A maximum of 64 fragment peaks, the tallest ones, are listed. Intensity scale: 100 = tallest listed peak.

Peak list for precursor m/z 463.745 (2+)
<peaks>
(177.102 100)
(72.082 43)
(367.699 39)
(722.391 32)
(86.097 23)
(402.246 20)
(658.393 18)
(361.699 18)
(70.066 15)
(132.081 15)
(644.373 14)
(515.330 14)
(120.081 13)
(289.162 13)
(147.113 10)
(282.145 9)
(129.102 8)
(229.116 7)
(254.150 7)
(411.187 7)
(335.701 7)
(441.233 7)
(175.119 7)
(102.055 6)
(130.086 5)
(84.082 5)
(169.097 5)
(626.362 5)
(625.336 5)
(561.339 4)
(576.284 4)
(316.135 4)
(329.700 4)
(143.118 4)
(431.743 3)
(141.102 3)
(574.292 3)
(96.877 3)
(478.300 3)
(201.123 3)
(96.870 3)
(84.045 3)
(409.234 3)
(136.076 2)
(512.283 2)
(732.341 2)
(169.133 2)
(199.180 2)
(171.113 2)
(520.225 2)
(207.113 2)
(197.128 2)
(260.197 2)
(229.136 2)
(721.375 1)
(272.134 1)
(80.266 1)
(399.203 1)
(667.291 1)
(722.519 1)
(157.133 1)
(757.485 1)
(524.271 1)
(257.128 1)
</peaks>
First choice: [+57.0215]-FPM[+15.9949]AFIK
Estimated confidence: 85%
Cleavages seen: 6 of 6; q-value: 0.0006; Observed mass: 925.475 Da; Residues the ladder does not order: none
Annotated peaks: 70.066 (imm. P) | 84.082 (imm. K-17) | 86.097 (imm. L/I) | 120.081 (imm. F) | 129.102 (y1-18) | 130.086 (y1-17) | 147.113 (y1) | 177.102 (a1) | 260.197 (y2) | 329.700 (y6-64^2+) | 361.699 (y6^2+) | 431.743 (p-64^2+) | 478.300 (y4) | 520.225 (b4) | 561.339 (y5-64) | 576.284 (int(PM[+15.9949]AFI)) | 625.336 (y5) | 658.393 (y6-64) | 667.291 (b5) | 722.391 (y6)

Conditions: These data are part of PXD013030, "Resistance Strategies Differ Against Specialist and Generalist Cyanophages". Recorded for this sample: organism: Synechococcus; treatment: cyanophage infection. The proteins had been digested by trypsin. Tandem mass spectra were obtained on Q Exactive by means of HCD fragmentation.